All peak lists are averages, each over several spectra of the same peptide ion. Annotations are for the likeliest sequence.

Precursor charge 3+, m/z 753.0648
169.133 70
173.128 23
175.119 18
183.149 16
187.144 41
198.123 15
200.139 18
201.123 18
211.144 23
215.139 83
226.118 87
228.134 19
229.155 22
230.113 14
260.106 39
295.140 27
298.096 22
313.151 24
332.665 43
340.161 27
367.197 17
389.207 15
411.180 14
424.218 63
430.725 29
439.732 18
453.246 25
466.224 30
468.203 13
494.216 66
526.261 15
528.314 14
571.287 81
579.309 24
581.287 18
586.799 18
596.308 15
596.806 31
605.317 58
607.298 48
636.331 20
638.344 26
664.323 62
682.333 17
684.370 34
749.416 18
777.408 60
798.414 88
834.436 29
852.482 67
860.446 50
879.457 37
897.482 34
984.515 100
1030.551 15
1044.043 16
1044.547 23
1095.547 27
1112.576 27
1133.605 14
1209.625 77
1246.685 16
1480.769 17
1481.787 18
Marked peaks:
ion	m/z
internal LT-CO	187.144
internal PQ-CO	198.123
internal NI-CO	200.139
internal LT	215.139
internal PQ	226.118
internal NI	228.134
internal VCG	260.106
internal PQS-H2O	295.140
internal CGH	298.096
internal PQS	313.151
b7²⁺	332.665
y3	367.197
b8²⁺	389.207
internal CGHL	411.180
y4	424.218
internal PVCGH	494.216
internal PQSVN	526.261
y5	571.287
y11-H2O²⁺	596.308
y11-NH3²⁺	596.806
y11²⁺	605.317
internal PVCGHL	607.298
a7	636.331
b7	664.323
y6	684.370
a8	749.416
b8	777.408
y7	798.414
b9	834.436
y8	897.482
y9	984.515
b11-H2O	1030.551
y20²⁺	1044.043
y20²⁺ M+1	1044.547
y10-NH3	1095.547
y10	1112.576
y11	1209.625
y14	1480.769
y14 M+1	1481.787
Sequences that fit: {"AVPVCGHLGLTPQSVNIFGGYK": "confident"}
PTMs: none; Molecular formula: C103H161N27O28S; Calculated monoisotopic mass: 2256.1725 Da; Matched intensity: 70%; Bonds covered: 13 of 21; Protein: 3-methyl-2-oxobutanoate hydroxymethyltransferase (panB, P31057); Organism: Escherichia coli; Order taken from the database: A1-V2, P3-H7, L10-T11, G20-K22

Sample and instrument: Sample from Escherichia coli. The spectra were recorded with HCD fragmentation.